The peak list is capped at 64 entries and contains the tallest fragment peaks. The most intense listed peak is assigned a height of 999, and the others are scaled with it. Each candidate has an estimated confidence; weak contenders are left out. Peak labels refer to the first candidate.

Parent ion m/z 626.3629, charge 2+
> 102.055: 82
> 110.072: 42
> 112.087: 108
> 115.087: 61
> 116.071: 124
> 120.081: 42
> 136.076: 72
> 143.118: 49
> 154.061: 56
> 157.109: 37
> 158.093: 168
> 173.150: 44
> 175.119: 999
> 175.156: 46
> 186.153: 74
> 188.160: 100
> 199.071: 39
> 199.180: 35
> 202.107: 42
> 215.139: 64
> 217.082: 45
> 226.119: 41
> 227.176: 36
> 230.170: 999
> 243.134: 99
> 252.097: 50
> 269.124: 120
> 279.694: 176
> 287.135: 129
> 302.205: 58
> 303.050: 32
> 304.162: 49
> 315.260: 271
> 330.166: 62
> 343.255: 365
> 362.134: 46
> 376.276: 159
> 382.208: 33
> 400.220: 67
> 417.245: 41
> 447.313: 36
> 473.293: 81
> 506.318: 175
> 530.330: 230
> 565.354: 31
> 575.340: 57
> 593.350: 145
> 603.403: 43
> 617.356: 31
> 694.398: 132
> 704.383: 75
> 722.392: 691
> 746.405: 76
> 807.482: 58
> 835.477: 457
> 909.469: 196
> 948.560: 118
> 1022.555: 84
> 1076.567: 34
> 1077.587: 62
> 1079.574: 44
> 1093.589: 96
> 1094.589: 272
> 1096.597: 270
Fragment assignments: [(175.119, "y1 +R"), (304.162, "y2 +E"), (417.245, "y3 +L"), (530.330, "y4 +L"), (746.405, "y6 +SE"), (909.469, "y7 +Y"), (343.255, "b1 +[+229.1629]-L"), (506.318, "b2 +Y"), (593.350, "b3 +S"), (722.392, "b4 +E"), (835.477, "b5 +L"), (948.560, "b6 +L"), (157.109, "y1-H2O"), (158.093, "y1-NH3"), (287.135, "y2-NH3"), (400.220, "y3-NH3"), (575.340, "b3-H2O"), (704.383, "b4-H2O"), (315.260, "a1"), (565.354, "a3"), (694.398, "a4"), (807.482, "a5"), (617.356, "precursor-H2O²⁺"), (199.071, "internal SE-H2O"), (199.180, "internal LL-CO"), (215.139, "internal EL-CO"), (217.082, "internal SE"), (227.176, "internal LL"), (243.134, "internal EL"), (330.166, "internal SEL"), (102.055, "Imm-E"), (112.087, "Imm-R-NH3"), (136.076, "Imm-Y"), (230.170, "cleaved tag")]
Peptide matches: {"[+229.1629]-LYSELLER": "99%"}
PTMs: a TMT 6/10/11-plex tag on the N-terminus; Formula: C54[13C]4H95N12[15N]O17; Monoisotopic mass: 1250.7073 Da; Mass error: +3.1 ppm; Bonds covered: 7 of 7; Species: Mus musculus; Neutral mass: 1250.711 Da; Order not fixed by the main ion series: none

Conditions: Sample species: Mus musculus. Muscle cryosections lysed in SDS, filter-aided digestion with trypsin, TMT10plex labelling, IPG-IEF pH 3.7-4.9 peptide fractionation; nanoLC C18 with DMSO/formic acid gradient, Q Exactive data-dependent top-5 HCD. Recorded for this sample: strain: C57BL/6 background; material: tibialis anterior muscle; health: mixed: healthy and Duchenne muscular dystrophy models; time: 16 weeks of age; multiplexed genotypes: wild type, mdx, mdx52 (3 mice each); fraction: IEF fraction 52. Enzymatic digestion was performed using trypsin. Instrument: Q Exactive; fragmentation: HCD.